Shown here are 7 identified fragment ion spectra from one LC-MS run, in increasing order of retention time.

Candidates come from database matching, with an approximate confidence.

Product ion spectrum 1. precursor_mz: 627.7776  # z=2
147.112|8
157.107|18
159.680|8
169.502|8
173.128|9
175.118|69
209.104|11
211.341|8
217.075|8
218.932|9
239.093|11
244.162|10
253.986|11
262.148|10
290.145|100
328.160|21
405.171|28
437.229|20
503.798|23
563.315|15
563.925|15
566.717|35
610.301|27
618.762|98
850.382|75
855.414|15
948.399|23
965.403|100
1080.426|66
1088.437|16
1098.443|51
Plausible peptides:
* RPYGGGFDDDR (highly likely, 90%)
PTMs: none
Monoisotopic mass: 1253.5425 Da
Mass error: -1.5 ppm
Intensity explained: 55%
Peak assignments:
mz,ion
157.11,y1-H2O
175.12,y1
290.15,y2
405.17,y3
850.38,b8
965.40,b9
1080.43,b10
1098.44,y10

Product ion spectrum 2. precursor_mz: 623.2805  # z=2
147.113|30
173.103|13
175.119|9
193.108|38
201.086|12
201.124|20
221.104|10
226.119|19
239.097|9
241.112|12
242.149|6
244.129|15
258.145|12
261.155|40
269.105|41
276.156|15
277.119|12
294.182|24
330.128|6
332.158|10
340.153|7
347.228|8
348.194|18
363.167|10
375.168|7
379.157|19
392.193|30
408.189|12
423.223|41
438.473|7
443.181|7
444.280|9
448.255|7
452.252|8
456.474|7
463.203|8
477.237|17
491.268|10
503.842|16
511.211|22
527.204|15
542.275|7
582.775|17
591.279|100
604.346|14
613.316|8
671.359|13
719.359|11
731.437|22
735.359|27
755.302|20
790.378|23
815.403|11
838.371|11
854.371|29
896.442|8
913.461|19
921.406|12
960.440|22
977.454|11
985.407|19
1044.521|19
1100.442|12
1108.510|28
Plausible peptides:
* HMQNPM[Oxidation]VMNK (highly likely, 95%)
PTMs: oxidation on M6
Monoisotopic mass: 1244.5464 Da
Mass error: +0.0 ppm
Intensity explained: 48%
Peak assignments:
mz,ion
147.11,y1
241.11,a2
244.13,y2-NH3
261.16,y2
269.11,b2
375.17,y3-NH3
379.16,b3-H2O
392.19,y3
491.27,y4
511.21,b4
591.28,precursor-CH4SO++
671.36,y6-CH4SO
735.36,y6
755.30,b6
854.37,b7
913.46,y8-CH4SO
921.41,b8-CH4SO
960.44,y8-NH3
977.45,y8
985.41,b8
1108.51,y9

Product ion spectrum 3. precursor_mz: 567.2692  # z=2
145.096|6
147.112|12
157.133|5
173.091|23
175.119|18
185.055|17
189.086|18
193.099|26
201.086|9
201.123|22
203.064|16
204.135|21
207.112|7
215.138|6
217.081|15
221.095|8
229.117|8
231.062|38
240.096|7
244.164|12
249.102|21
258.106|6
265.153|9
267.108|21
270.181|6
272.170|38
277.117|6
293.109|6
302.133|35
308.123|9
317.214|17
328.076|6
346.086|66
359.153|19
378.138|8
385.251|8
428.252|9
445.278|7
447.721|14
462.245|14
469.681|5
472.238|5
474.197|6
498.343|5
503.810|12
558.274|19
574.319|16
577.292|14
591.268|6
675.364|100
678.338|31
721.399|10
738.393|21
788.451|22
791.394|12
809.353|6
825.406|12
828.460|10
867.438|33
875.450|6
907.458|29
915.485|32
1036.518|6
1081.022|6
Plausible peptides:
* DDDITEQIGK (almost certain, 99%)
PTMs: none
Monoisotopic mass: 1132.5248 Da
Mass error: -0.8 ppm
Intensity explained: 36%
Peak assignments:
mz,ion
147.11,y1
203.06,a2
204.14,y2
231.06,b2
317.21,y3
328.08,b3-H2O
346.09,b3
359.15,int(TEQ)
428.25,y4-NH3
445.28,y4
472.24,int(ITEQ)
558.27,precursor-H2O++
574.32,y5
675.36,y6
788.45,y7

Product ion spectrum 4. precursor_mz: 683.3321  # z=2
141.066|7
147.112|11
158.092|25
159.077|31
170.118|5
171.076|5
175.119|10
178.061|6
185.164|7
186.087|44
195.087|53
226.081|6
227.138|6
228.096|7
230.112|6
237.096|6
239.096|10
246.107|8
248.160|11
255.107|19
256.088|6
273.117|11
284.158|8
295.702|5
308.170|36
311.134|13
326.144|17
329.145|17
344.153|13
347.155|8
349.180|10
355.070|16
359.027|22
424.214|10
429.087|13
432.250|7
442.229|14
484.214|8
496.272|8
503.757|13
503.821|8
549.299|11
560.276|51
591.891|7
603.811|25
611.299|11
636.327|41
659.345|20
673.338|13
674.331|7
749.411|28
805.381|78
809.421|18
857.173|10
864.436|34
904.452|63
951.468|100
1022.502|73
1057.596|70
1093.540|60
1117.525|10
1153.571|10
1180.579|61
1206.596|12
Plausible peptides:
* NASAASDISSISSR (almost certain, 99%)
PTMs: none
Monoisotopic mass: 1364.6532 Da
Mass error: -2.6 ppm
Intensity explained: 45%
Peak assignments:
mz,ion
141.07,int(AS-H2O)
158.09,a2
159.08,int(AS)
175.12,y1
186.09,b2
230.11,int(ASA)
255.11,b3-H2O
256.09,b3-NH3
273.12,b3
326.14,b4-H2O
344.15,b4
349.18,y3
484.21,b6-H2O
549.30,y5
636.33,y6
749.41,y7
864.44,y8
951.47,y9
1022.50,y10
1093.54,y11
1180.58,y12

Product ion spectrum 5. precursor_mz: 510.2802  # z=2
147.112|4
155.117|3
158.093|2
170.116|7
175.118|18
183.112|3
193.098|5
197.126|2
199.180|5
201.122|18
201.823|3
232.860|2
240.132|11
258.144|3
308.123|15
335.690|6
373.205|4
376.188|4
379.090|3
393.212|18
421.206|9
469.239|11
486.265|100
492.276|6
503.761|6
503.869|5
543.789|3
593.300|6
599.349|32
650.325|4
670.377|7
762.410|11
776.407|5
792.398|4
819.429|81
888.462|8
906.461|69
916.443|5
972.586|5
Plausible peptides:
* LSGYIPVDR (almost certain, 99%)
PTMs: none
Monoisotopic mass: 1018.5447 Da
Mass error: +1.1 ppm
Intensity explained: 79%
Peak assignments:
mz,ion
158.09,y1-NH3
175.12,y1
183.11,b2-H2O
197.13,int(PV)
201.12,b2
240.13,b3-H2O
258.14,b3
308.12,int(SGY)
393.21,a4
421.21,b4
469.24,y4-NH3
486.27,y4
599.35,y5
762.41,y6
819.43,y7
906.46,y8

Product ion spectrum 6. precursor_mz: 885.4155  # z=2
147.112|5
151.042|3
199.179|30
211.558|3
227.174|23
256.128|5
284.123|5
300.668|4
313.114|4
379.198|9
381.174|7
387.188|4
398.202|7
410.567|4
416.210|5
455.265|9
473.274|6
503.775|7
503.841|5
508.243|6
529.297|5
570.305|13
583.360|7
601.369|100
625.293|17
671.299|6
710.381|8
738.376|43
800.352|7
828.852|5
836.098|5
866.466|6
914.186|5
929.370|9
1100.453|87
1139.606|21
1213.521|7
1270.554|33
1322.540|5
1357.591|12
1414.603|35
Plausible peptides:
* ILEGSGIGNEEYETMK (almost certain, 99%)
PTMs: none
Monoisotopic mass: 1768.8189 Da
Mass error: -1.4 ppm
Intensity explained: 46%
Peak assignments:
mz,ion
147.11,y1
199.18,a2
227.17,b2
379.20,y3
508.24,y4
671.30,y5
800.35,y6
929.37,y7
1100.45,y9
1213.52,y10
1270.55,y11
1357.59,y12
1414.60,y13

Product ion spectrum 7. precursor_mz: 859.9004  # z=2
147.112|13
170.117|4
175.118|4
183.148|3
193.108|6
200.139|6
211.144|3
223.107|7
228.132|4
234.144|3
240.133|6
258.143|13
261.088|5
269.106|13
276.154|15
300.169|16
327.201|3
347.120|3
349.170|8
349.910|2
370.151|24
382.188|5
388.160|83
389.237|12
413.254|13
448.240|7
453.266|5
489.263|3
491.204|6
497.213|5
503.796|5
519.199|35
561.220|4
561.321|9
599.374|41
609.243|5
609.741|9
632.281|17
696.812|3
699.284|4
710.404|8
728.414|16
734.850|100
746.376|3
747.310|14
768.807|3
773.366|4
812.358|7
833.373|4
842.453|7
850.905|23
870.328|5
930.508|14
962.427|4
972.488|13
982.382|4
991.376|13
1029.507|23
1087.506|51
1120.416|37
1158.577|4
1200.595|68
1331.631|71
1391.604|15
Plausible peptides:
* SYHMIDEDEPLLEK (almost certain, 99%)
PTMs: none
Monoisotopic mass: 1717.7869 Da
Mass error: -0.4 ppm
Intensity explained: 74%
Peak assignments:
mz,ion
147.11,y1
183.15,int(PL-CO)
211.14,int(PL)
223.11,a2
258.14,y2-H2O
269.11,int(HM)
276.15,y2
370.15,b3-H2O
382.19,int(HMI)
388.16,b3
389.24,y3
453.27,int(EPLL)
491.20,a4
497.21,int(HMID)
519.20,b4
599.37,y5
609.24,b10++
632.28,b5
710.40,y6-H2O
728.41,y6
734.85,y12++
747.31,b6
972.49,y8
991.38,b8
1087.51,y9
1120.42,b9
1200.60,y10
1331.63,y11

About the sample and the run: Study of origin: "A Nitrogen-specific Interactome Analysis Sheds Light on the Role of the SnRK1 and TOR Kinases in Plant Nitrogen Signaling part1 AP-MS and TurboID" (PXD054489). This one is from Arabidopsis thaliana. Recorded for this sample: strain: PSB-D cell culture; material: cell suspension culture cells. Proteins were digested with trypsin. Mass spectrometer: Q Exactive.